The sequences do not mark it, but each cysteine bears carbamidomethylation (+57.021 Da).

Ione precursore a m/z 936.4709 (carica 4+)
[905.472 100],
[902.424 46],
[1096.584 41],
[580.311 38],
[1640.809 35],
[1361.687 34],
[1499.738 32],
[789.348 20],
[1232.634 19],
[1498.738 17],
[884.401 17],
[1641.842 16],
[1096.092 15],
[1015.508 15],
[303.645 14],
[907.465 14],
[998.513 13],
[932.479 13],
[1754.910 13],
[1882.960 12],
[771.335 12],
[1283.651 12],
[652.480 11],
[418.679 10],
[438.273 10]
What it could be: {"QMETGELIIYTSADPVLQIAAHEDVIPLDELYR": "90%"}
Intensity explained: 66%
From protein: Phosphopentomutase (deoB, Q8DTU0)
Location: 152-184
Residues the ladder does not order: Q1-L7, Y10-D14, P15-I19, D24-I26, P27-D29, E30-R33
Assignments: {"580.311": "y4+", "905.472": "y7+", "1232.634": "y10+", "1361.687": "y11+", "1498.738": "y12+", "1640.809": "y14+", "1096.092": "y19++", "789.348": "b7+", "902.424": "b8+", "1015.508": "b9+", "932.479": "y16-H2O++", "771.335": "b7-H2O+", "884.401": "b8-H2O+"}

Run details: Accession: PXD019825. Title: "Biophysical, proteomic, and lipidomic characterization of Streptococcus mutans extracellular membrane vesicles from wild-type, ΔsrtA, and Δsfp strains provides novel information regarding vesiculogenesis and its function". The origin of the sample is Streptococcus mutans serotype C. The sample: material: cytoplasmic membrane; medium: Terleckyj defined medium; genotype: sfp deletion. The digestion used trypsin. Spectra were acquired on Q Exactive HF.